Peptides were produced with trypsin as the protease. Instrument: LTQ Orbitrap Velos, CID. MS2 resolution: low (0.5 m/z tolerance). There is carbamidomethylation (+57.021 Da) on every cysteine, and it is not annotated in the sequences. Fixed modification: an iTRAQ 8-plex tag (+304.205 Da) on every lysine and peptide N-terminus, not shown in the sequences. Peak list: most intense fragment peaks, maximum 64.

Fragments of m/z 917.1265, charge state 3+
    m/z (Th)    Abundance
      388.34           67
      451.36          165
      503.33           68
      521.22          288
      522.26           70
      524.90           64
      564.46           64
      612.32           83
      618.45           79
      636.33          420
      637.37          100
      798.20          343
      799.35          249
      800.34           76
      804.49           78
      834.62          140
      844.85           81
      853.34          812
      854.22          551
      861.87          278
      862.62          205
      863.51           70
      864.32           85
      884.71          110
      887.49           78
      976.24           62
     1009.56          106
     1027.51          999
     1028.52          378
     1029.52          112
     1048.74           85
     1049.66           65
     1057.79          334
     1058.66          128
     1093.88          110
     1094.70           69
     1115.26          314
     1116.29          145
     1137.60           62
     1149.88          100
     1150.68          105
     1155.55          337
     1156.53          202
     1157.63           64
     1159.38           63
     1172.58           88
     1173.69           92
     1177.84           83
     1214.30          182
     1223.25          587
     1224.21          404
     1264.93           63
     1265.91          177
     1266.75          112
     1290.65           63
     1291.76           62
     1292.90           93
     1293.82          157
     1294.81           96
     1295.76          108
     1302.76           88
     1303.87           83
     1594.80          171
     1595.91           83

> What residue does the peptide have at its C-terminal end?
Lysine, written K.

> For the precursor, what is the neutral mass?
Result 2748.358 Da; calc: (m/z − 1.00728) × 3.

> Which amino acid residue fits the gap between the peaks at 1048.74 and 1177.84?
The residue matching the gap of 129.10 is glutamate (E), residue mass 129.04.

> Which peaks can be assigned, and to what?
451.36: y1 +K, 564.46: y2 +I, 834.62: y4 +NR, 1048.74: y6 +TI, 524.90: y6(2+), 1177.84: y7 +E, 1594.80: y10 +PCC, 798.20: y10(2+), 861.87: y11(2+) +Q, 976.24: y13(2+) +LD, 1057.79: y14(2+) +Y, 1115.26: y15(2+) +D, 1172.58: y16(2+) +D, 521.22: b2 +TD, 636.33: b3 +D, 1027.51: b6 +YLD, 1155.55: b7 +Q, 1093.88: b15(2+), 1149.88: b16(2+) +I, 503.33: b2-H2O, 1009.56: b6-H2O, 1137.60: b7-H2O, 522.26: b2 iso1, 637.37: b3 iso1, 1028.52: b6 iso1, 1049.66: y6 iso1, 1156.53: b7 iso1, 1595.91: y10 iso1

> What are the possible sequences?
TDDYLDQPCCETINRIK (99%)

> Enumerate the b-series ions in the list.
b2, b3, b6, b7, b15 and b16.

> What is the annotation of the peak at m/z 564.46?
The m/z 564.46 peak is y2, meaning the last 2 residues (IK), charge 1+.